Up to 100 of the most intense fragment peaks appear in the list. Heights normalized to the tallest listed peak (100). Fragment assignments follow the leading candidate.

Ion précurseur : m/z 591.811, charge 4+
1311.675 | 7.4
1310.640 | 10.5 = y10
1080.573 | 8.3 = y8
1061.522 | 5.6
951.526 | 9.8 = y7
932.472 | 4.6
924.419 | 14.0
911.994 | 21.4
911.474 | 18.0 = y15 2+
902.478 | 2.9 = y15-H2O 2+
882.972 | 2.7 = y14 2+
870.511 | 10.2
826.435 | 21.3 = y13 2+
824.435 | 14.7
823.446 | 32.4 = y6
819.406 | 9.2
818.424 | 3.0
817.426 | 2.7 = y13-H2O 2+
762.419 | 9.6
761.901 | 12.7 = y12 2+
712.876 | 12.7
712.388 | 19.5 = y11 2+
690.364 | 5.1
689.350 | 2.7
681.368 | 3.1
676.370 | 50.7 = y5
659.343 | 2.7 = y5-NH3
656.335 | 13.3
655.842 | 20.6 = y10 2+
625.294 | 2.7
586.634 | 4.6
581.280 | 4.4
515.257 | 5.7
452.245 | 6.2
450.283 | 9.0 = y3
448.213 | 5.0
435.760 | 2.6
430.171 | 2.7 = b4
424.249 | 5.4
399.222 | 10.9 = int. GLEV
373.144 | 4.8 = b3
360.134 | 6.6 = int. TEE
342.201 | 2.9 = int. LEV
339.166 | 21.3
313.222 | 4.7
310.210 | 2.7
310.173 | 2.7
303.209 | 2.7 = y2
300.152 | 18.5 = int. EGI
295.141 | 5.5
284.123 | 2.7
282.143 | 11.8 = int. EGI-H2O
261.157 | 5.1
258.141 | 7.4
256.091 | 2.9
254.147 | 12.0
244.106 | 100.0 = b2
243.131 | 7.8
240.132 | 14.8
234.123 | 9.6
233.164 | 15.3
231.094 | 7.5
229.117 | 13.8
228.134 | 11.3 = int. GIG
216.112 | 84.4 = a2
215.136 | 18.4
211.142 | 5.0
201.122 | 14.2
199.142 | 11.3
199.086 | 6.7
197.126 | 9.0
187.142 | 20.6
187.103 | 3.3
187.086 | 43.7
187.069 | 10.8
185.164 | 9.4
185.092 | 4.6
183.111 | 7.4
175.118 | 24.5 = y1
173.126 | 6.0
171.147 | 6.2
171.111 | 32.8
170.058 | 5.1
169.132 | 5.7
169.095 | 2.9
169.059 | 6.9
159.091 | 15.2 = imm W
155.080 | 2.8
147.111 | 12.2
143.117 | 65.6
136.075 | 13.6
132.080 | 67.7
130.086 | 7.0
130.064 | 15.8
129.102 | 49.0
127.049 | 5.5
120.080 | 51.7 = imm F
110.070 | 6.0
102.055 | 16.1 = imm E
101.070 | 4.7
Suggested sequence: GWEGIGLEVITEEKFPEFKR, probability 99%
Formula: C110H166N26O32
Order taken from the database: G1-W2, T11-E12, P16-E17

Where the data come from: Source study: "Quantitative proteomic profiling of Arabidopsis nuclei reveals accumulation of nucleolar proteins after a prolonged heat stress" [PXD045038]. Sample from Arabidopsis thaliana. Recorded for this sample: strain: Col-0; material: seedling nuclei; time: 15-day-old seedlings; medium: MS medium with 1% sucrose; extract: nuclear protein extract. For digestion, trypsin was used. Which instrument? Q Exactive Plus.